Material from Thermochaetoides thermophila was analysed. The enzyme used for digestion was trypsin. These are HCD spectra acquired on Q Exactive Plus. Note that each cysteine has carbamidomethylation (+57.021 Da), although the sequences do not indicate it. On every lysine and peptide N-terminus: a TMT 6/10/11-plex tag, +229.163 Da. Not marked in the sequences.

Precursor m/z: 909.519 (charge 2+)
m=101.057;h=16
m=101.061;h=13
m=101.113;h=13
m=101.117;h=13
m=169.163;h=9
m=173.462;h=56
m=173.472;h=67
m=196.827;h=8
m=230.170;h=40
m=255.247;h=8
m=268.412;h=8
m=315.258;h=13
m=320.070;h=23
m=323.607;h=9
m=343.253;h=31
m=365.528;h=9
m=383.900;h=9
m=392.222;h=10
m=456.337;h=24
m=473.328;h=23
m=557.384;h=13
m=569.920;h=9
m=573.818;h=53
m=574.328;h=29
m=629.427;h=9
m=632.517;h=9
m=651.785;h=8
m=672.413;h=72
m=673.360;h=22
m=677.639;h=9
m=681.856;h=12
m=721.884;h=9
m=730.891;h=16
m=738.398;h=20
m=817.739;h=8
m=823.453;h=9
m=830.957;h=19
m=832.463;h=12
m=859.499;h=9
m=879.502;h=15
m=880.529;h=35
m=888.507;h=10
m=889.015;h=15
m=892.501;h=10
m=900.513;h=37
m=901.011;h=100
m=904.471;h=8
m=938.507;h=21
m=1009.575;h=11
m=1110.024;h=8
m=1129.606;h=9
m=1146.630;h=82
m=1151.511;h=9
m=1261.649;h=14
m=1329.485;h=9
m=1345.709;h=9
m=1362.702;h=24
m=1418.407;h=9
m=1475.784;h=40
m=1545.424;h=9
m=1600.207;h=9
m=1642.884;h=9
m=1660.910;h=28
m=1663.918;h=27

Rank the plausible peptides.
IITDHEHNRPK
Confidence in the match: secure, 99%

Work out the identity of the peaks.
901.011 (p-NH3^2); 1146.630 (y7); 672.413 (b4); 573.818 (y7^2); 1475.784 (y10); 230.170 (tag ion); 900.513 (p-H2O^2); 880.529 (y5); 343.253 (b1); 1362.702 (y9); 456.337 (b2); 473.328 (y2); 673.360 (b9^2); 938.507 (b6); 738.398 (y10^2); 1261.649 (y8); 315.258 (a1); 557.384 (b3); 681.856 (y9^2); 1009.575 (y6); 629.427 (y3); 1129.606 (y7-NH3); 721.884 (b10^2); 1345.709 (b9)

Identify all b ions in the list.
b1, b2, b3, b4, b6, b9 and b10.